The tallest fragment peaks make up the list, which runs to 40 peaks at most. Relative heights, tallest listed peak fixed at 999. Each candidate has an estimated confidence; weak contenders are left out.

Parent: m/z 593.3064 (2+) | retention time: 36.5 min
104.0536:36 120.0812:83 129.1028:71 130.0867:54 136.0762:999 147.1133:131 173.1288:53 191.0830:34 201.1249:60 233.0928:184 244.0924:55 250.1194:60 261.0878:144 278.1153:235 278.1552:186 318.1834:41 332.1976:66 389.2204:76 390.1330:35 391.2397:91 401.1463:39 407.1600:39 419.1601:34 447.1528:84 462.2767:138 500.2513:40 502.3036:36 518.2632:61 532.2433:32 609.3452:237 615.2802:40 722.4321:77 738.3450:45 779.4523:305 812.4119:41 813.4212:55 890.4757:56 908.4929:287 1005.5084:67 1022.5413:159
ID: YNEGLFAIMK
Probability correct: 99%
Calculated monoisotopic mass: 1184.5900 Da; Bond coverage: 9 of 9; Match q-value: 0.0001
Ion assignments:
- 147.1133: y1
- 278.1552: y2
- 391.2397: y3
- 462.2767: y4
- 609.3452: y5
- 722.4321: y6
- 779.4523: y7
- 908.4929: y8
- 1022.5413: y9
- 278.1153: b2
- 407.1600: b3
- 129.1028: y1-H2O
- 130.0867: y1-NH3
- 1005.5084: y9-NH3
- 261.0878: b2-NH3
- 390.1330: b3-NH3
- 447.1528: b4-NH3
- 250.1194: a2
- 244.0924: internal NE
- 318.1834: internal GLF
- 332.1976: internal LFA
- 389.2204: internal GLFA
- 104.0536: M immonium
- 120.0812: F immonium
- 136.0762: Y immonium

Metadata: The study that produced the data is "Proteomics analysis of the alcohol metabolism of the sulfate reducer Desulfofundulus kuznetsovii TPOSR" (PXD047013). Sample from Desulfofundulus sp. TPOSR. Sample conditions: strain: TPOSR (DSM 110707); genome: GCF_011393055.1; material: cells; treatment: lactate (20 mM) as electron donor; time: mid-exponential phase. The proteins underwent trypsin digestion. Setup: Orbitrap Exploris 480, HCD.